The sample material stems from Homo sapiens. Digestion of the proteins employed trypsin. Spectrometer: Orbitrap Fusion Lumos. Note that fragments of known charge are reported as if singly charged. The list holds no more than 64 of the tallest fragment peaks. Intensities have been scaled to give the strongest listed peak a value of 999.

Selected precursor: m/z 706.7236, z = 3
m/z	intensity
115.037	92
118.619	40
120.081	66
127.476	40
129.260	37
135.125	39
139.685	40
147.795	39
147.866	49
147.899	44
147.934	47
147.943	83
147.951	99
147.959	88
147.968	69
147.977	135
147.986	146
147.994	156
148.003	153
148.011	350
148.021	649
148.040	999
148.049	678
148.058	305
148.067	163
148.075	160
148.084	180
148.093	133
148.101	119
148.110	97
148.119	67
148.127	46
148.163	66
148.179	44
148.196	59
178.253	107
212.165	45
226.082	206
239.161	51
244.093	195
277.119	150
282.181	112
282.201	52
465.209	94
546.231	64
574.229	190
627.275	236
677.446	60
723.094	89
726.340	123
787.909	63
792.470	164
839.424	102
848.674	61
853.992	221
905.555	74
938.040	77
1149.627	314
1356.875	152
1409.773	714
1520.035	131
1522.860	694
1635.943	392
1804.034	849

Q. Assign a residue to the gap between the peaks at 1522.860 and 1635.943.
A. Observed 113.083, residue mass 113.084, matched to leucine or isoleucine (L/I).

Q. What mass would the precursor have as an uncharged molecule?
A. 2117.149 Da. Working: subtract the proton mass 1.00728 from the m/z, then multiply by 3.

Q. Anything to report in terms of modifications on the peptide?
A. Yes, it bears a heavy SILAC label on K18 and a heavy SILAC label on R19.

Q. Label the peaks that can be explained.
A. 677.446 y_6 | 792.470 y_7 | 905.555 y_8 | 1149.627 y_10 | 1409.773 y_12 | 1522.860 y_13 | 1635.943 y_14 | 853.992 y_15^2 | 1804.034 y_16 | 938.040 y_17^2 | 244.093 b_2 | 226.082 b_2-H2O | 465.209 b_5-H2O | 839.424 b_8-NH3 | 282.181 int. PAI | 120.081 immonium F

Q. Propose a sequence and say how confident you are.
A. ENAPAIIFIDEIDAIATK[+8.0142]R[+10.0083]
Chance of being right: 99%
Other contenders: -

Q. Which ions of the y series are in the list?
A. y6, y7, y8, y10, y12, y13, y14, y15, y16 and y17.

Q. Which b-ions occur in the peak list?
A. b2.